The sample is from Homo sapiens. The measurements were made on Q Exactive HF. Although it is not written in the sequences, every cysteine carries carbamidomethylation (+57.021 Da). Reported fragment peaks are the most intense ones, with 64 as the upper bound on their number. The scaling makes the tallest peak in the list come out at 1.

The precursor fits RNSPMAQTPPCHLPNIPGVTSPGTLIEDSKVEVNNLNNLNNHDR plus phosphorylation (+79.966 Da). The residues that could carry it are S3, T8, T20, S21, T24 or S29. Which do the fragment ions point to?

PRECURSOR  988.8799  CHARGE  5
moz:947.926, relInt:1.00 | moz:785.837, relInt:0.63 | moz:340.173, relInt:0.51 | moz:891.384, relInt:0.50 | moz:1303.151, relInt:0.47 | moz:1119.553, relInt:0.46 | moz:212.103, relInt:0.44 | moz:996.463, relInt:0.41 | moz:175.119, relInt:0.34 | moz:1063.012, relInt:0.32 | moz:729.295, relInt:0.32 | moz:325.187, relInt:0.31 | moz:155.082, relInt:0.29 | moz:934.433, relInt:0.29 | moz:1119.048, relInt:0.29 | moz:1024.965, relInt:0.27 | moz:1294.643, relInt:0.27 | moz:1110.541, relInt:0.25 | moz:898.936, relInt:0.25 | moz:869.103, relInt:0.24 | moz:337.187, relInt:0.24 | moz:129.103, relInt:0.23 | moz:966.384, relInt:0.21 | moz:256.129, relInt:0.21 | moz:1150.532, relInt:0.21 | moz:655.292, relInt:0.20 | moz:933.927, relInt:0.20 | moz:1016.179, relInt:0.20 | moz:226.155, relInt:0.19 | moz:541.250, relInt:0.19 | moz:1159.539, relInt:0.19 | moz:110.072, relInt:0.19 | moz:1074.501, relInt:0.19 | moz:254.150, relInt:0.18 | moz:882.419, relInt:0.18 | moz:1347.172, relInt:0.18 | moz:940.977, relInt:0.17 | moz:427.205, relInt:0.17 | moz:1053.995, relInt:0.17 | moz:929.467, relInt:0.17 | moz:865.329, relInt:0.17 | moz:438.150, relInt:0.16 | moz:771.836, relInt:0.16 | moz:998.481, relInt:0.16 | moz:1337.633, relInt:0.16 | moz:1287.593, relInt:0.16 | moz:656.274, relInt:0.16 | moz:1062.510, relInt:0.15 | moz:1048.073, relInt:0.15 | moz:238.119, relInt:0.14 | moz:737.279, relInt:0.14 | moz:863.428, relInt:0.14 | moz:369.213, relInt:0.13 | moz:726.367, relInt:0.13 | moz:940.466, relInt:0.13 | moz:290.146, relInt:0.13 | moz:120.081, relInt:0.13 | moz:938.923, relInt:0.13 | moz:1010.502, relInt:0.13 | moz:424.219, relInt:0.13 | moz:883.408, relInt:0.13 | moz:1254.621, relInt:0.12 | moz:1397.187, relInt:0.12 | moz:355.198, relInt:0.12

The residue carrying it is S3: RNS(ph)PMAQTPPCHLPNIPGVTSPGTLIEDSKVEVNNLNNLNNHDR. The observation of b3 at 438.150 and b6 at 737.279 is consistent with S3 and inconsistent with T8. Compatible with b12^2 at 729.295, b15^2 at 891.384 and b18^2 at 1024.965: S3. Not compatible: T20. The ions b12^2 at 729.295, b15^2 at 891.384 and b18^2 at 1024.965 fit S3 and not S21.

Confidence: 0.99
Fragment assignments: {"110.072": "immonium H", "155.082": "int PG", "175.119": "y1", "212.103": "int PN", "238.119": "int PGT-H2O", "254.150": "int PGV", "256.129": "int PGT", "290.146": "y2", "325.187": "int LPN", "340.173": "b3-H3PO4", "355.198": "int PGVT", "369.213": "int PGTL", "424.219": "int QTPP", "427.205": "y3", "438.150": "b3", "541.250": "y4", "655.292": "y5", "729.295": "b12^2", "737.279": "b6", "785.837": "b13^2", "869.103": "y23^3", "882.419": "y7", "883.408": "y7 13C", "891.384": "b15^2", "898.936": "b16-H3PO4^2", "938.923": "b16-H2O^2", "940.466": "y16^2", "940.977": "y16^2 13C", "947.926": "b16^2", "966.384": "b8", "996.463": "y8", "1016.179": "y28^3", "1024.965": "b18^2", "1053.995": "y18-NH3^2", "1062.510": "y18^2", "1063.012": "y18^2 13C", "1074.501": "b19^2", "1110.541": "y19-NH3^2", "1119.048": "y19^2", "1119.553": "b21-H3PO4^2", "1159.539": "b21-H2O^2", "1254.621": "y22^2", "1287.593": "b24-NH3^2", "1294.643": "y23-NH3^2", "1303.151": "y23^2", "1337.633": "y11", "1397.187": "y25^2"}